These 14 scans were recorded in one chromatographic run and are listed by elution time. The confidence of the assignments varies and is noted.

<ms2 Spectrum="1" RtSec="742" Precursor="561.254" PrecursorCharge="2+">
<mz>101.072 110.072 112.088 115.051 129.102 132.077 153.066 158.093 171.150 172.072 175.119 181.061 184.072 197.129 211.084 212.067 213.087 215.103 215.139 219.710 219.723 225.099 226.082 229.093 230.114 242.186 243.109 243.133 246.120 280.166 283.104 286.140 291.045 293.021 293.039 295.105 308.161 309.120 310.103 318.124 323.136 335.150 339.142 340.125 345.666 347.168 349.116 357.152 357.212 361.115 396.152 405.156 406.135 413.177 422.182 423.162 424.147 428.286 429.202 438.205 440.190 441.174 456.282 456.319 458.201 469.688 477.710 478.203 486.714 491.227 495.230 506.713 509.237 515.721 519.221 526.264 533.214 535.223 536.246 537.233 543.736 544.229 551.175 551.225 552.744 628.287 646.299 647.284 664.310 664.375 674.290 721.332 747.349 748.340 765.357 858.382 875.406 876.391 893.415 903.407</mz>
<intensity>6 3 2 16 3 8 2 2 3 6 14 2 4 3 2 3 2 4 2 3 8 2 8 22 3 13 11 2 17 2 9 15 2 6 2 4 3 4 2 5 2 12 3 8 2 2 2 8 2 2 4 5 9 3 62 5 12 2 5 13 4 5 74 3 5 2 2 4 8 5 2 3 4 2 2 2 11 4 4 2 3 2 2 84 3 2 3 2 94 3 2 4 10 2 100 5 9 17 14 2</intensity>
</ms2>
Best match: GGNQTLESC(cam)R (almost certain)
Calculated mass: 1120.4931 Da
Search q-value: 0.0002
Protein match: Desmocollin-3 (DSC3, Q14574)
Location: 784-793
Species: Homo sapiens
Measured neutral mass: 1120.493 Da
Interpreted peaks:
mz,ion
101.072,Q immonium
112.088,R-17 immonium
115.051,b2
158.093,y1-17
172.072,GN internal
175.119,y1
197.129,TL-18 internal
211.084,b3-18
212.067,b3-17
215.139,TL internal
229.093,b3
230.114,QT internal
243.109,NQ internal
243.133,LE internal
318.124,y2-17
335.150,y2
339.142,b4-18
340.125,b4-17
357.152,b4
405.156,y3-17
422.182,y3
438.205,y7-18^2+
440.190,b5-18
441.174,b5-17
458.201,b5
495.230,y8-18^2+
533.214,y4-18
551.225,y4
552.744,precursor-17^2+
646.299,y5-18
647.284,y5-17
664.310,y5
747.349,y6-18
765.357,y6
875.406,y7-18
876.391,y7-17
893.415,y7

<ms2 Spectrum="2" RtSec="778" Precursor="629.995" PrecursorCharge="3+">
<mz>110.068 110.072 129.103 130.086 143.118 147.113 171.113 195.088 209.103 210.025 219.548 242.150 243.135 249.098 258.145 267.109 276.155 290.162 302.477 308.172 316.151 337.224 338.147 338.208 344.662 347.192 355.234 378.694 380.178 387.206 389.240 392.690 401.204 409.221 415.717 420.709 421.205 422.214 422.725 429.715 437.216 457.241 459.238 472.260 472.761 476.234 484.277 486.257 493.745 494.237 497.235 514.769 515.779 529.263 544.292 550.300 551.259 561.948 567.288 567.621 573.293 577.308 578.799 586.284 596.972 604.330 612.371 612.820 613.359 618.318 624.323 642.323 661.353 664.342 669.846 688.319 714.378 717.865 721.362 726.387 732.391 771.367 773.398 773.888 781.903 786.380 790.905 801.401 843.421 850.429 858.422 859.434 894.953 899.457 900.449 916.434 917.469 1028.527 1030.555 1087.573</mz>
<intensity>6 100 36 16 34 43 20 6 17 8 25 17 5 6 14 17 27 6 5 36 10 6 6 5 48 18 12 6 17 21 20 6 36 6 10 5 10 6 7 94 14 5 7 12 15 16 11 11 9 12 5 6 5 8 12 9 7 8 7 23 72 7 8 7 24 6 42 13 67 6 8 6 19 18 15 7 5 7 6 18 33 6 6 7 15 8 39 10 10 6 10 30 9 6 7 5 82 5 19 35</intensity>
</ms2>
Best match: VAHEINHGIGQAGKEAEK (almost certain)
Calculated mass: 1886.9599 Da
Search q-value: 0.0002
Protein match: Suprabasin (SBSN, Q6UWP8)
Location: 97-114
Species: Homo sapiens
Measured neutral mass: 1886.963 Da
Interpreted peaks:
mz,ion
110.072,H immonium
129.103,y1-18
130.086,y1-17
143.118,a2
147.113,y1
171.113,b2
195.088,HG internal
209.103,AH internal
243.135,EI internal
249.098,HE-18 internal
258.145,y2-18
267.109,HE internal
276.155,y2
290.162,b3-18
308.172,b3
338.147,AHE internal
347.192,y3
392.690,b7-17^2+
401.204,b7^2+
409.221,a4
420.709,b8-18^2+
421.205,b8-17^2+
422.214,y8-17^2+
429.715,b8^2+
437.216,b4
459.238,y9^2+
476.234,y4
486.257,b9^2+
494.237,HEIN internal
514.769,b10^2+
515.779,y10^2+
544.292,y11^2+
550.300,b5
573.293,y16^3+
578.799,b11^2+
596.972,y17^3+
604.330,y5
612.820,y12^2+
624.323,precursor-17^3+
661.353,y6
664.342,b6
669.846,y13^2+
714.378,y7-18
717.865,y14-17^2+
726.387,y14^2+
732.391,y7
781.903,y15-18^2+
790.905,y15^2+
801.401,b7
843.421,y8-17
850.429,y16-18^2+
858.422,b8
859.434,y16^2+
894.953,y17^2+
899.457,y9-18
900.449,y9-17
917.469,y9
1028.527,b10
1030.555,y10
1087.573,y11

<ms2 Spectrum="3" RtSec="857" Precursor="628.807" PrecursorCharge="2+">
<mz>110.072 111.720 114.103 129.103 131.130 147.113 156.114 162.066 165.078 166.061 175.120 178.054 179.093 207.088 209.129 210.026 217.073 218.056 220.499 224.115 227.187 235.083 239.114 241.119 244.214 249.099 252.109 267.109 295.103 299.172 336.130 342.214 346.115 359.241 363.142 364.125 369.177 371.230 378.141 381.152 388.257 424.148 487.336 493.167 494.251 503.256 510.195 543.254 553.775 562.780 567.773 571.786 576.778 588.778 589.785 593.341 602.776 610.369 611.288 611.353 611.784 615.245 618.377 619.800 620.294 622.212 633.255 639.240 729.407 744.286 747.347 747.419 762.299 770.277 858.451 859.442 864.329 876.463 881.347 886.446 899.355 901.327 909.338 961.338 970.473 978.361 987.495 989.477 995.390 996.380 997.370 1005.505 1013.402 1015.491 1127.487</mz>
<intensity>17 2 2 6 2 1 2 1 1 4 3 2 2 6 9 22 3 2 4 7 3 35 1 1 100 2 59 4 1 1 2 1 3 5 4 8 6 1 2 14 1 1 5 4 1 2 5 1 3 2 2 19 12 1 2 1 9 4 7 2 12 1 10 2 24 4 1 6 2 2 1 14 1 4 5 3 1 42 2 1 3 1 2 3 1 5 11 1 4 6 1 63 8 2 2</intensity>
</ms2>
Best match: none found
Measured neutral mass: 1255.599 Da

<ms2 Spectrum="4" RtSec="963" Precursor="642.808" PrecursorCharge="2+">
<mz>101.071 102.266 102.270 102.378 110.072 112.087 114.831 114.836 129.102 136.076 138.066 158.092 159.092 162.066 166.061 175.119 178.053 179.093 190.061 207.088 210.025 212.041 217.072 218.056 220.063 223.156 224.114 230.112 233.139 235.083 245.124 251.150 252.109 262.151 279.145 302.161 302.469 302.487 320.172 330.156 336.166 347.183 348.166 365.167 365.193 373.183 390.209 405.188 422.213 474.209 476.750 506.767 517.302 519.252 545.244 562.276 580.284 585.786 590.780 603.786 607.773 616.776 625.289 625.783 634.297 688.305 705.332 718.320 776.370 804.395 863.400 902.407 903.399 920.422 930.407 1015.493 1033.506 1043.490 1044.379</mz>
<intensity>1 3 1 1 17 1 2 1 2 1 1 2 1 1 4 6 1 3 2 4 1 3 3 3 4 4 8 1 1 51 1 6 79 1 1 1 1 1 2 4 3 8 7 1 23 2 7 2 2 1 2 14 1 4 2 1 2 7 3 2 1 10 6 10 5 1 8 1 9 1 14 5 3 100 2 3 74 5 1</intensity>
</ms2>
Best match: NHLGSAWEQSR (almost certain)
Calculated mass: 1283.6007 Da
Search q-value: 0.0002
Protein match: Filaggrin (FLG, P20930)
Location: 1941-1951
Species: Homo sapiens
Measured neutral mass: 1283.601 Da
Interpreted peaks:
mz,ion
101.071,Q immonium
110.072,H immonium
112.087,R-17 immonium
158.092,y1-17
159.092,W immonium
175.119,y1
223.156,HL-28 internal
224.114,a2
235.083,b2-17
245.124,y2-17
251.150,HL internal
252.109,b2
262.151,y2
347.183,b3-18
348.166,b3-17
365.193,b3
373.183,y3-17
390.209,y3
405.188,b4-17
422.213,b4
519.252,y4
562.276,b6-18
580.284,b6
585.786,y10^2+
634.297,precursor-17^2+
688.305,y5-17
705.332,y5
776.370,y6
863.400,y7
902.407,y8-18
903.399,y8-17
920.422,y8
1015.493,y9-18
1033.506,y9

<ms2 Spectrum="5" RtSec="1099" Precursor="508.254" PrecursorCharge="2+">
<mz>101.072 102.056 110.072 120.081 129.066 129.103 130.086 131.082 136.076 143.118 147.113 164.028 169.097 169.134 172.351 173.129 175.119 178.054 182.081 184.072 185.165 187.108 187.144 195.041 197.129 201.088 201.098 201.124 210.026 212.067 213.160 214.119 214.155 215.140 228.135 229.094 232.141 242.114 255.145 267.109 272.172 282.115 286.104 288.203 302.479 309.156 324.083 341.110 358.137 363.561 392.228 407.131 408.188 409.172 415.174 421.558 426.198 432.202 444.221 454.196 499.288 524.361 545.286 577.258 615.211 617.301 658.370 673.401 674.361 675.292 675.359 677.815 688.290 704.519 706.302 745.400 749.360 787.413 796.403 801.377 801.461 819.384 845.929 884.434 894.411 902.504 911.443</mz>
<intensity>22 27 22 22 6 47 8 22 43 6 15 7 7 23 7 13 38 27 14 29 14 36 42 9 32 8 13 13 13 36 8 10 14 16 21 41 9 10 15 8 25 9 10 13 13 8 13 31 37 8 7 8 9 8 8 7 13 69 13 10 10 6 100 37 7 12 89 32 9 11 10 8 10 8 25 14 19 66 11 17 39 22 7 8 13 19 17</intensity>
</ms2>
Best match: NNELIC(cam)PR (almost certain)
Calculated mass: 1014.4917 Da
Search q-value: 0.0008
Protein match: Serine protease inhibitor Kazal-type 5 (SPINK5, Q9NQ38)
Location: 925-932
Species: Homo sapiens
Measured neutral mass: 1014.493 Da
Interpreted peaks:
mz,ion
102.056,E immonium
175.119,y1
201.098,a2
212.067,b2-17
229.094,b2
255.145,y2-17
272.172,y2
341.110,b3-17
358.137,b3
415.174,y3-17
432.202,y3
454.196,b4-17
545.286,y4
658.370,y5
787.413,y6
884.434,y7-17

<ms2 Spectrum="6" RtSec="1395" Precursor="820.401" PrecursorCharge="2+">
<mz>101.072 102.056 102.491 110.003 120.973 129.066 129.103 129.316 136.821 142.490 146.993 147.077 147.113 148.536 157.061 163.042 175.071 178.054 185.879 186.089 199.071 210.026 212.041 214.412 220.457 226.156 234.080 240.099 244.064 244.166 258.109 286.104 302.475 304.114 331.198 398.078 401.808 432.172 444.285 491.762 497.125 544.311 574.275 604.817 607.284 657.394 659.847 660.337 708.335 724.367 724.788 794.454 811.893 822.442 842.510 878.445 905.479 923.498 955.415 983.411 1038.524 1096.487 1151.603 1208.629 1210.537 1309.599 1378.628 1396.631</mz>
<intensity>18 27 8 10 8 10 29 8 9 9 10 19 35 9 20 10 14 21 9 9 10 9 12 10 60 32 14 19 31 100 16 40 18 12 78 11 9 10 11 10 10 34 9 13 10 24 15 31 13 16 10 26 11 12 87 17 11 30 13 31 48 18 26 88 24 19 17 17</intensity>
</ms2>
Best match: SSEQGLDEHINVSPK (almost certain)
Calculated mass: 1638.7849 Da
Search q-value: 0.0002
Protein match: Sciellin (SCEL, O95171)
Location: 463-477
Species: Homo sapiens
Measured neutral mass: 1638.787 Da
Interpreted peaks:
mz,ion
101.072,Q immonium
102.056,E immonium
129.103,y1-18
147.077,a2
147.113,y1
157.061,b2-18
175.071,b2
186.089,QG internal
226.156,y2-18
240.099,EQ-18 internal
244.166,y2
258.109,EQ internal
286.104,b3-18
304.114,b3
331.198,y3
432.172,b4
544.311,y5
604.817,y11^2+
657.394,y6
659.847,y12-18^2+
660.337,y12-17^2+
724.367,y13-18^2+
794.454,y7
811.893,precursor-17^2+
905.479,y8-18
923.498,y8
955.415,a9
983.411,b9
1038.524,y9
1096.487,b10
1151.603,y10
1208.629,y11
1210.537,b11
1309.599,b12
1378.628,b13-18
1396.631,b13

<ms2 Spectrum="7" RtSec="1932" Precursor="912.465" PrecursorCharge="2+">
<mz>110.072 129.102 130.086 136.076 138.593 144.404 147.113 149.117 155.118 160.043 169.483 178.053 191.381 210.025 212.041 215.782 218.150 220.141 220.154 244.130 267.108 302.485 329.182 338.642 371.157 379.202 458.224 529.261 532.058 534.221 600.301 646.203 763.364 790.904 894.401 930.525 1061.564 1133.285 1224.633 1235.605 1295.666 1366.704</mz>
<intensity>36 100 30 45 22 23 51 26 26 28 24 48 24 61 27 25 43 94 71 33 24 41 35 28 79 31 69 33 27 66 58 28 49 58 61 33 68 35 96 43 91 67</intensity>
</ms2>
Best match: KDVDAAYMNKVELEAK (almost certain)
Calculated mass: 1822.9135 Da
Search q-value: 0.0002
Measured neutral mass: 1822.915 Da
Interpreted peaks:
mz,ion
129.102,y1-18
130.086,y1-17
136.076,Y immonium
147.113,y1
218.150,y2
244.130,b2
329.182,y3-18
458.224,b4
529.261,b5
600.301,b6
763.364,b7
790.904,y14^2+
894.401,b8
930.525,y8
1061.564,y9
1224.633,y10
1235.605,b11
1295.666,y11
1366.704,y12

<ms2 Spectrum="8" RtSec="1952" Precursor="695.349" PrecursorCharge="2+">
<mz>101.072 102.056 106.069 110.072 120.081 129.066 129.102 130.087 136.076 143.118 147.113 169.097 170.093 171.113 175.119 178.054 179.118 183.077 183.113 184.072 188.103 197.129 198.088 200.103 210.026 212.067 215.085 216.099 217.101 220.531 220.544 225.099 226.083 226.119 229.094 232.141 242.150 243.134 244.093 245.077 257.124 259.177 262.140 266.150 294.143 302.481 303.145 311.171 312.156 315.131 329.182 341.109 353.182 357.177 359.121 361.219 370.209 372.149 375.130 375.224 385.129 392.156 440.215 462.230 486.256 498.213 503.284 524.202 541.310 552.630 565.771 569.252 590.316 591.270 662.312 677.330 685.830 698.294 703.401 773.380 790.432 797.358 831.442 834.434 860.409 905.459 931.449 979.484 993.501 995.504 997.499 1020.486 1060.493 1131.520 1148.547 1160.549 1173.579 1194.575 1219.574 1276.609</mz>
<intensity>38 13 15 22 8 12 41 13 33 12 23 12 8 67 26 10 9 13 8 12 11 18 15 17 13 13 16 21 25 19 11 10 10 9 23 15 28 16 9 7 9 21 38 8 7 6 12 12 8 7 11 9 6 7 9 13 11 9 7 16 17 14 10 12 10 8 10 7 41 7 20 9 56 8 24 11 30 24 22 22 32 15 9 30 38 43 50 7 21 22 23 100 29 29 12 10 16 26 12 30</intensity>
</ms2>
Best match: LGAQDDSLSQIDK (almost certain)
Calculated mass: 1388.6783 Da
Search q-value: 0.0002
Protein match: Serpin B7 (SERPINB7, O75635)
Location: 44-56
Species: Homo sapiens
Measured neutral mass: 1388.683 Da
Interpreted peaks:
mz,ion
101.072,Q immonium
129.102,y1-18
130.087,y1-17
143.118,a2
147.113,y1
171.113,b2
242.150,b3
257.124,GAQ internal
262.140,y2
311.171,LSQ-18 internal
315.131,AQD internal
329.182,LSQ internal
353.182,b4-17
357.177,QID internal
359.121,QDD internal
370.209,b4
372.149,GAQD internal
375.224,y3
486.256,y4-17
503.284,y4
565.771,y10-18^2+
590.316,y5
703.401,y6
790.432,y7
905.459,y8
1020.486,y9
1131.520,y10-17
1148.547,y10
1219.574,y11
1276.609,y12

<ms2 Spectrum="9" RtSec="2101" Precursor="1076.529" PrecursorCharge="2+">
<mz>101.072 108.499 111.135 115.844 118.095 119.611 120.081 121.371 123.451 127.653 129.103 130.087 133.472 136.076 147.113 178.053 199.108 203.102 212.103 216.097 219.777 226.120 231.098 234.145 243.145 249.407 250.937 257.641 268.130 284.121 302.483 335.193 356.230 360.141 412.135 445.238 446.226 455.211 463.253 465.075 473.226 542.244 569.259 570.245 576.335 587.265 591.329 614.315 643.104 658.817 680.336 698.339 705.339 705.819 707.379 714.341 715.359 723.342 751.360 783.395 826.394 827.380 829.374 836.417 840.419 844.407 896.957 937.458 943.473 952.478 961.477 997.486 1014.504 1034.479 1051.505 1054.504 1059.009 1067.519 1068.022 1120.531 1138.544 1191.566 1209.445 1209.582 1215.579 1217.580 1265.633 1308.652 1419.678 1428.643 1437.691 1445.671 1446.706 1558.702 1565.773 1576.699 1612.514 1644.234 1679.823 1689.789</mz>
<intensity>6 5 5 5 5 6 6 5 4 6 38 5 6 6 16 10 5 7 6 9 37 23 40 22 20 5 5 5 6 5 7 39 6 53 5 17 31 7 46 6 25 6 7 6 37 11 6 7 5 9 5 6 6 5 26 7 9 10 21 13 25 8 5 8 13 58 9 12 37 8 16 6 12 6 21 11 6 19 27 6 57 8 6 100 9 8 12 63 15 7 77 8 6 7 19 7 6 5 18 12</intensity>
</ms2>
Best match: TEELNKEVASNTEMIQTSK (almost certain)
Calculated mass: 2151.0365 Da
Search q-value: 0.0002
Protein match: Keratin, type I cytoskeletal 15 (KRT15, P19012)
Location: 301-319
Species: Homo sapiens
Measured neutral mass: 2151.043 Da
Interpreted peaks:
mz,ion
101.072,Q immonium
129.103,y1-18
130.087,y1-17
147.113,y1
203.102,a2
216.097,NT internal
231.098,b2
234.145,y2
243.145,NK internal
335.193,y3
356.230,LNK internal
360.141,b3
445.238,y4-18
446.226,y4-17
455.211,b4-18
463.253,y4
473.226,b4
569.259,b5-18
570.245,b5-17
576.335,y5
587.265,b5
658.817,b12^2+
698.339,b6-17
707.379,y6
714.341,b13-18^2+
715.359,b6
723.342,b13^2+
783.395,y14^2+
826.394,b7-18
827.380,b7-17
836.417,y7
840.419,y15^2+
844.407,b7
896.957,y16^2+
937.458,y8
943.473,b8
952.478,y17-18^2+
961.477,y17^2+
997.486,b9-17
1014.504,b9
1034.479,y9-17
1051.505,y9
1067.519,precursor-18^2+
1068.022,precursor-17^2+
1120.531,y10-18
1138.544,y10
1191.566,y11-18
1209.582,y11
1215.579,b11
1308.652,y12
1419.678,y13-18
1428.643,b13-17
1437.691,y13
1445.671,b13
1558.702,b14-18
1565.773,y14
1576.699,b14
1679.823,y15
1689.789,b15

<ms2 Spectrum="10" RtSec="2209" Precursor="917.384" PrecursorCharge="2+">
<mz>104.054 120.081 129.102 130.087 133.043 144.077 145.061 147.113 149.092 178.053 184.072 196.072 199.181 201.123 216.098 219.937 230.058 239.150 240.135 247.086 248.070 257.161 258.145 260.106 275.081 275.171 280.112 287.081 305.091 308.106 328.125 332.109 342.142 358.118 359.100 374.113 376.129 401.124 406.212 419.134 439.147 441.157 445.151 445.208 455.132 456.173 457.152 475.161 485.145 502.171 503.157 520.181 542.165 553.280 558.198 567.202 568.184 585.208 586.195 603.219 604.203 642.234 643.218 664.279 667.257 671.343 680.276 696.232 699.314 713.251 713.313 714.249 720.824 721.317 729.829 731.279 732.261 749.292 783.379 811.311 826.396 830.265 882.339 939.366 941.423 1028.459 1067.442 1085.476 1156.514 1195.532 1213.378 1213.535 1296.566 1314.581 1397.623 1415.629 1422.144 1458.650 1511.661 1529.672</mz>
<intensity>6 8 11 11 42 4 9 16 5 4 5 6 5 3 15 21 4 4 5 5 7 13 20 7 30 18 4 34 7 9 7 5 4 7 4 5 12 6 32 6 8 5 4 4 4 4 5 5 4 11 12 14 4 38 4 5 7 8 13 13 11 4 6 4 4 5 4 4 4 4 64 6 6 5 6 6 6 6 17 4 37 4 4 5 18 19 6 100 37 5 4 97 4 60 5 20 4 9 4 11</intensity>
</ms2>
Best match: GSC(cam)NTTGAGSDIC(cam)FMQK (almost certain)
Calculated mass: 1832.7492 Da
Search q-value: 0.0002
Protein match: Plakophilin-1 (PKP1, Q13835)
Location: 133-149
Species: Homo sapiens
Measured neutral mass: 1832.753 Da
Interpreted peaks:
mz,ion
104.054,M immonium
120.081,F immonium
129.102,y1-18
130.087,y1-17
133.043,C(cam) immonium
145.061,b2
147.113,y1
216.098,NT internal
230.058,SC(cam)-18 internal
247.086,C(cam)N-28 internal
248.070,SC(cam) internal
257.161,y2-18
258.145,y2-17
260.106,MQ internal
275.081,C(cam)N internal
275.171,y2
280.112,C(cam)F-28 internal
287.081,b3-18
305.091,b3
308.106,C(cam)F internal
358.118,C(cam)NT-18 internal
376.129,C(cam)NT internal
401.124,b4-18
406.212,y3
419.134,b4
439.147,C(cam)FM internal
502.171,b5-18
503.157,b5-17
520.181,b5
553.280,y4
567.202,C(cam)FMQ internal
603.219,b6-18
604.203,b6-17
699.314,y13-18^2+
713.313,y5
731.279,b8-18
732.261,b8-17
749.292,b8
826.396,y6
941.423,y7
1028.459,y8
1085.476,y9
1156.514,y10
1195.532,y11-18
1213.535,y11
1296.566,y12-18
1314.581,y12
1397.623,y13-18
1415.629,y13
1511.661,y14-18
1529.672,y14

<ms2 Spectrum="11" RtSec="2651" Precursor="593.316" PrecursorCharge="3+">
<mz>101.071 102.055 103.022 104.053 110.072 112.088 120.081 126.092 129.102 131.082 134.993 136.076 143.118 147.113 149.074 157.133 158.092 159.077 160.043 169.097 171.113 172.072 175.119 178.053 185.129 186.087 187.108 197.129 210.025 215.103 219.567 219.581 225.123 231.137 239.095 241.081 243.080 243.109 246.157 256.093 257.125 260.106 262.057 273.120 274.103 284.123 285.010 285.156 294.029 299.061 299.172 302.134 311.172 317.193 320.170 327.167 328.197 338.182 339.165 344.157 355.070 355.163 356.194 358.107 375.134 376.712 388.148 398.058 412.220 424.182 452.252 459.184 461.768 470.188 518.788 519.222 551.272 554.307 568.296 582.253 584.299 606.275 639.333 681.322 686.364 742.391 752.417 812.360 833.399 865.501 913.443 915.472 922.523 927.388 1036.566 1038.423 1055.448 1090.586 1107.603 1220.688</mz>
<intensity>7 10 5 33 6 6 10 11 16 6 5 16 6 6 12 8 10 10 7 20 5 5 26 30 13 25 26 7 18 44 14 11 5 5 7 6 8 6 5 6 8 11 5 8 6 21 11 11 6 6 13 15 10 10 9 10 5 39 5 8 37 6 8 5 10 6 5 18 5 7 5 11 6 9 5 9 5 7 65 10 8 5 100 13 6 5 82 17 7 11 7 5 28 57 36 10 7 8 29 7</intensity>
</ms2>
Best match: VDSANALANGLIAGGHAAR (almost certain)
Calculated mass: 1776.9231 Da
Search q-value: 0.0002
Protein match: Spectrin beta chain, non-erythrocytic 2 (SPTBN2, O15020)
Location: 1751-1769
Species: Homo sapiens
Measured neutral mass: 1776.926 Da
Interpreted peaks:
mz,ion
110.072,H immonium
112.088,R-17 immonium
131.082,SA-28 internal
143.118,GL-28 internal
157.133,AL-28 internal
158.092,y1-17
159.077,SA internal
171.113,GL internal
172.072,NG internal
175.119,y1
185.129,AL internal
186.087,AN internal
187.108,a2
215.103,b2
243.109,ANG internal
246.157,y2
256.093,DSA-18 internal
257.125,ANA internal
273.120,SAN internal
274.103,DSA internal
284.123,b3-18
285.156,NGL internal
299.172,NAL internal
302.134,b3
317.193,y3
320.170,y7^2+
344.157,SANA internal
355.163,b4-18
356.194,LANG internal
376.712,y8^2+
388.148,DSAN internal
461.768,y10^2+
470.188,b5-17
518.788,y11^2+
551.272,y6-17
554.307,y12^2+
568.296,y6
639.333,y7
752.417,y8
865.501,y9
913.443,b10
922.523,y10
1036.566,y11
1090.586,y12-17
1107.603,y12
1220.688,y13

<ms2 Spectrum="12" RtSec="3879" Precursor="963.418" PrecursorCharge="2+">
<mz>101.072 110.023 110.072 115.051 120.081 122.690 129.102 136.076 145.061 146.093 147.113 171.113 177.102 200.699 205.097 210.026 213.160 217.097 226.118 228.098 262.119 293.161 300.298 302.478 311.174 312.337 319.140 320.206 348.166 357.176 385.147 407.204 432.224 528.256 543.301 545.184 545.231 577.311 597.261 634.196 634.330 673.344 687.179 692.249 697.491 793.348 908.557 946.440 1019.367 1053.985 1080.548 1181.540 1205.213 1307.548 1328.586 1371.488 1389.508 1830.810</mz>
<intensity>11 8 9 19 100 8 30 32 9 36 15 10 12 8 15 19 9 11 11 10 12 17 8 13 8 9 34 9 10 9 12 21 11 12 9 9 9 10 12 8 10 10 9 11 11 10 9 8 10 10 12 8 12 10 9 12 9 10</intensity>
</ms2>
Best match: unassigned
Measured neutral mass: 1924.821 Da

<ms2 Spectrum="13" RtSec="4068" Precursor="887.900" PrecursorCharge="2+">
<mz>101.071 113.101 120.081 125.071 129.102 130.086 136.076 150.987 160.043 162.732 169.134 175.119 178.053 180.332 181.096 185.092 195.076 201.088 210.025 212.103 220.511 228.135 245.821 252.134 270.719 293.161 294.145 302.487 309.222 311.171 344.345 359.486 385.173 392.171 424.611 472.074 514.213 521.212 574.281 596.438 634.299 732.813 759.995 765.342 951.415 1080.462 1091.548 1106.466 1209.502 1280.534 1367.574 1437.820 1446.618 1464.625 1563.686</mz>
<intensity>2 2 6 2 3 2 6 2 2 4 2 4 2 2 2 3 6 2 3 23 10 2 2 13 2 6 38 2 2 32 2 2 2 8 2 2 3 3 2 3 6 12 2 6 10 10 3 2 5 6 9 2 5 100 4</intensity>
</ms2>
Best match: NPVPSAEEWMLEGC(cam)R (almost certain)
Calculated mass: 1773.7814 Da
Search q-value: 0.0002
Protein match: Isoform 3 of Dystonin (DST, Q03001-3)
Location: 2037-2051
Species: Homo sapiens
Measured neutral mass: 1773.785 Da
Interpreted peaks:
mz,ion
175.119,y1
185.092,PS internal
195.076,b2-17
201.088,AE internal
212.103,b2
293.161,b3-18
294.145,b3-17
311.171,b3
385.173,PSAE internal
392.171,y3
514.213,PSAEE internal
521.212,y4
634.299,y5
732.813,y12^2+
765.342,y6
951.415,y7
1080.462,y8
1209.502,y9
1280.534,y10
1367.574,y11
1446.618,y12-18
1464.625,y12
1563.686,y13

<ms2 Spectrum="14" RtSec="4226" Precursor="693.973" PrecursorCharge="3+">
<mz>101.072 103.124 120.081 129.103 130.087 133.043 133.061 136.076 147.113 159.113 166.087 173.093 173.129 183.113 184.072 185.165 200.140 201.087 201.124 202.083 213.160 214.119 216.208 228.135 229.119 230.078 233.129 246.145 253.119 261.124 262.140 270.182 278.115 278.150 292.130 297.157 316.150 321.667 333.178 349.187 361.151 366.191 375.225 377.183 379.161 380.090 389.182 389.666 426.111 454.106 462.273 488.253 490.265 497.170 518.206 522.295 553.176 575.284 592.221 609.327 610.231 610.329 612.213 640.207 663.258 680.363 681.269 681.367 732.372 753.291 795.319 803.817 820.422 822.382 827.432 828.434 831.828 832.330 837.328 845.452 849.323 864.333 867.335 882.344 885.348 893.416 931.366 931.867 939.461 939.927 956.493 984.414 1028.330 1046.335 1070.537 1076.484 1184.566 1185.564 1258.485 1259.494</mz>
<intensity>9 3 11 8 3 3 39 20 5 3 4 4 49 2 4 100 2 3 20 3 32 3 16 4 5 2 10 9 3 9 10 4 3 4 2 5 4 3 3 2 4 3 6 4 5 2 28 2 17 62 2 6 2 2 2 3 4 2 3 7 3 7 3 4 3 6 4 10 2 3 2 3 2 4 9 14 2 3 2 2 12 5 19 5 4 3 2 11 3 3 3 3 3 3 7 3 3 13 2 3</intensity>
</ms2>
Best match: no reliable match
Measured neutral mass: 2078.897 Da

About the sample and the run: Organism: Homo sapiens. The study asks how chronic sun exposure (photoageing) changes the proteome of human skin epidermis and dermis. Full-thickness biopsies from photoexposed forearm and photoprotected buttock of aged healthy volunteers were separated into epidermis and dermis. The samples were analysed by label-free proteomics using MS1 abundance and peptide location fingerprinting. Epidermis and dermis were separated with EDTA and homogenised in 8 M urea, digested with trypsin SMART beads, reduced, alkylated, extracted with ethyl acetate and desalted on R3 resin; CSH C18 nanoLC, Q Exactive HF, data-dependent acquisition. Enzymatic digestion was performed using trypsin. Fragmentation technique: HCD.